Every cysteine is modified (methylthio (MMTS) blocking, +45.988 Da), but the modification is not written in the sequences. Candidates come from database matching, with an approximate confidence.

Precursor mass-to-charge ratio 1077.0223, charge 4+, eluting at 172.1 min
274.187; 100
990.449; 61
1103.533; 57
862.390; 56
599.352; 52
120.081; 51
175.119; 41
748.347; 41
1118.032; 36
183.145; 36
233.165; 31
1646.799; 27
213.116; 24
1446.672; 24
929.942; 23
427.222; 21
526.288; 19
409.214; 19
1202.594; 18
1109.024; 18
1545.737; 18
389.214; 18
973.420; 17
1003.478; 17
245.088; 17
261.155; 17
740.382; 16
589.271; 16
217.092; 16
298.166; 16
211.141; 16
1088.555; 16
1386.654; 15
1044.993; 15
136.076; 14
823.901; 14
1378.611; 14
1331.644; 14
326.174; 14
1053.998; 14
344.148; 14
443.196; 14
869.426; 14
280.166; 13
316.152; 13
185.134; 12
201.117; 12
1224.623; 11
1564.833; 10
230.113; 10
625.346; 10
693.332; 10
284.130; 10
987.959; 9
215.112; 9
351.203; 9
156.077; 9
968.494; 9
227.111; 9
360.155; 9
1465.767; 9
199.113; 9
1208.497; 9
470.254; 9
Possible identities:
1) FLGPEIFFHPEFANPDFTQPISEVVDEVIQNCPIDVR (prob. 0.99)
Modified residues: only the fixed ones; Mass error: +0.1 ppm; Matched intensity: 63%; Backbone bonds with an ion: 18 of 36; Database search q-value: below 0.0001; Observed mass: 4304.060 Da; Order taken from the database: F1-H9, P10-N14, P15-D16, P20-V24, P33-I34
Peak assignments:
imm F 120.081
y1 175.119
internal-TQ 230.113
a2 233.165
y2 274.187
internal-SEV 316.152
internal-PDF 360.155
y3 389.214
internal-PISEV 526.288
y5 599.352
y6 748.347
b14^2 823.901
y7 862.390
b16^2 929.942
y8-NH3 973.420
y8 990.449
b17^2 1003.478
b18-H2O^2 1044.993
b18^2 1053.998
b9 1088.555
y9 1103.533
b19-H2O^2 1109.024
b19^2 1118.032
y10 1202.594
y11 1331.644
y12 1446.672
y13 1545.737
b14 1646.799

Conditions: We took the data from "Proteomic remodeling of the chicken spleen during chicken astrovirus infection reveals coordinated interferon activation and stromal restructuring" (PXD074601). The biological source of the sample is Gallus gallus. Conditions of this sample: strain: specific-pathogen-free White Leghorn; material: spleen; time: 4 days post-infection. The digestion used trypsin. Instrument for these spectra: Q Exactive.